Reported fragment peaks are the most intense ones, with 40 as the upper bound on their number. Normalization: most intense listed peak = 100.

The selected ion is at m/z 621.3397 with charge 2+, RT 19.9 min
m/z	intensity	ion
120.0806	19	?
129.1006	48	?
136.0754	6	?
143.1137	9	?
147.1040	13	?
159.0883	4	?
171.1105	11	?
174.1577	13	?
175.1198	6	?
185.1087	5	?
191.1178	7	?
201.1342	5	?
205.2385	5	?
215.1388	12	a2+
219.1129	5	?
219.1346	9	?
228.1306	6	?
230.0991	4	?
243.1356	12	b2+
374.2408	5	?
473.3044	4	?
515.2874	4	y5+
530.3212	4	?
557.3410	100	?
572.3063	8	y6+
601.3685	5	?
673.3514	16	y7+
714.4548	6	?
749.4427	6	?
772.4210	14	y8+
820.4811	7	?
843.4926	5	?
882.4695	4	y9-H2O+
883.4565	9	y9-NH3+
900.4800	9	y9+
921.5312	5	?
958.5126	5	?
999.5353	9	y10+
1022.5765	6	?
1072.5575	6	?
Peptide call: ELVQVTGPDGVK - 99%
Error: -1.2 ppm | Explained intensity: 22% | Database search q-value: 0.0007 | Neutral mass: 1240.665 Da | Residues the ladder does not order: E1-L2, P8-K12

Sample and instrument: The protein sample was treated with trypsin for digestion.